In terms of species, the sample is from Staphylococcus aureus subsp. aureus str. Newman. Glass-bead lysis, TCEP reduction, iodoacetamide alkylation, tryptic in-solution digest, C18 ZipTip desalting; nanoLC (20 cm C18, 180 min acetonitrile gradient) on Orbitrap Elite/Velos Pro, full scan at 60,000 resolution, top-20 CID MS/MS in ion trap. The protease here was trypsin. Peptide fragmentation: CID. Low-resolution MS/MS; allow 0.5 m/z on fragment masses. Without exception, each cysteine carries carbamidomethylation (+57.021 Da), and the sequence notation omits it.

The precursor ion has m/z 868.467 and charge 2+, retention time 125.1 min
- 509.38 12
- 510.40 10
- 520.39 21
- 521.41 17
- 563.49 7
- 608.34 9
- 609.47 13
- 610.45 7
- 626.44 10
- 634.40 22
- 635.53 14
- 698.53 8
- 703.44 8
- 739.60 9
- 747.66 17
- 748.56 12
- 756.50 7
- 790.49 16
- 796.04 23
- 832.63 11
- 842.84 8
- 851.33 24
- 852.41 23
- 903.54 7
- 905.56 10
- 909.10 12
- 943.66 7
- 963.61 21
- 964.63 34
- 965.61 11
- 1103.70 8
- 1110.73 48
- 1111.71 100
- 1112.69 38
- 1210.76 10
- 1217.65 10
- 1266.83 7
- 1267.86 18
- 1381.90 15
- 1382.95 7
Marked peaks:
520.39,y4
634.40,y5 +N
963.61,y8 +TDI
1110.73,y9 +F
1266.83,y11 +GV
626.44,b6
509.38,b5-H2O
608.34,b6-H2O
609.47,b6-NH3
756.50,b7-NH3
747.66,y6 or y13²⁺
610.45,b6-NH3 M+1
Proposed sequence: ELINGVFTDINPYIK
ID confidence: probable
Also possible: none found
Protein's organism: Staphylococcus aureus | Measured neutral mass: 1734.919 Da | Stretches of unproven order: E1-N4, G5-V6, T8-I10, P12-K15